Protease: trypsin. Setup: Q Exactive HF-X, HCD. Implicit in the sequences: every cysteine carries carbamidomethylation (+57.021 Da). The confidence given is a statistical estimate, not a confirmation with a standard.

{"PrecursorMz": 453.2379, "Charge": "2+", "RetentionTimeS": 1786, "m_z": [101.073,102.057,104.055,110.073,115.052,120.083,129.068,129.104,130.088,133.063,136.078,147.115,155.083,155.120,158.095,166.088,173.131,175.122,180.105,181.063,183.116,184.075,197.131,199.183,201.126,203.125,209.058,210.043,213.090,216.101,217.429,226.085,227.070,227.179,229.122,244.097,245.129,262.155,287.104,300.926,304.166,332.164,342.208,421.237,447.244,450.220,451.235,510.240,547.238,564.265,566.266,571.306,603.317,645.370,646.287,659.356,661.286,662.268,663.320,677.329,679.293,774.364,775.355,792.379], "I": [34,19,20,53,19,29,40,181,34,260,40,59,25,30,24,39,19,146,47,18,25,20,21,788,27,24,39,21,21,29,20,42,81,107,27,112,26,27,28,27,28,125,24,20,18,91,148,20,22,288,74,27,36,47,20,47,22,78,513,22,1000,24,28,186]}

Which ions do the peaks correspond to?
mz,ion
679.293,y6
199.183,a2
564.265,y5
792.379,y7
175.122,y1
227.179,b2
450.220,y4
662.268,y6-17
775.355,y7-17
287.104,internal DNG
201.126,internal ID-28
262.155,y2
229.122,internal ID
245.129,y2-17
774.364,y7-18
158.095,y1-17
342.208,b3
547.238,y5-17
661.286,y6-18
104.055,imm M

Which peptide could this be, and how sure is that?
LIDNGMSR
Reliability: 99%
Close rivals: nothing close

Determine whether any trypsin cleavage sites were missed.
No missed sites.

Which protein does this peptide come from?
Adenylosuccinate lyase (CKN69_01630, A0A7Z8D2Q6, Carnobacterium divergens), residues 361 to 368 (not unique: other genes encoding it, 1).

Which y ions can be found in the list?
y1, y2, y4, y5, y6 and y7.

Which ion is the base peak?
m/z 679.293 represents y6, namely the last 6 residues (DNGMSR), charge 1+.